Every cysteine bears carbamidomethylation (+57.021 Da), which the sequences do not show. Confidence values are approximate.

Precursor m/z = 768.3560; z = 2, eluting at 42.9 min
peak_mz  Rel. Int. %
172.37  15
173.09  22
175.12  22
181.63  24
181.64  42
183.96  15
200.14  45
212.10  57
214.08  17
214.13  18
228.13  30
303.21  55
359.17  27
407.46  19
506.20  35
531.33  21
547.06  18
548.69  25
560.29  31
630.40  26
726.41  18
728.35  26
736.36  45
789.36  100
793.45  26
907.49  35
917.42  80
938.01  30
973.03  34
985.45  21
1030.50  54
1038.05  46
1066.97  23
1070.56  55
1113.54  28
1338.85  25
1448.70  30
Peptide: PNFM(ox)IQGGDFTHR
Estimated probability: 99%
Alternative assignments: none found
Mods: oxidation on M4
Chemical formula: C67H98N20O20S
Monoisotopic mass: 1534.6987 Da
Intensity explained: 39%
Bond coverage: 7 of 12
From protein: Peptidyl-prolyl cis-trans isomerase D (CPR5, P35176)
Residues: 89-101
Protein's organism: Saccharomyces cerevisiae
Neutral mass: 1534.697 Da
Cleavage: one end was not made by the enzyme
Annotation: y1 at 175.12, y4 at 560.29, y7 at 789.36, y8 at 917.42, y9 at 1030.50, b2 at 212.10, b3 at 359.17, b4 at 506.20, y10-CH4SO at 1113.54, p-CH4SO++ at 736.36

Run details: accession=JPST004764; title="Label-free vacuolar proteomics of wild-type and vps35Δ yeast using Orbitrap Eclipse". Sample species: Saccharomyces cerevisiae. The study asks which proteins, especially retromer cargoes, accumulate in the vacuole when the retromer subunit Vps35 is missing. Vacuoles were isolated from wild-type and vps35 deletion budding yeast grown to stationary phase and compared by label-free proteomics. Conditions of this sample: strain: BY4741; material: isolated vacuoles; genotype: wild type; time: stationary phase. Cleaved with trypsin. The instrument was Orbitrap Eclipse, and the fragmentation method was HCD.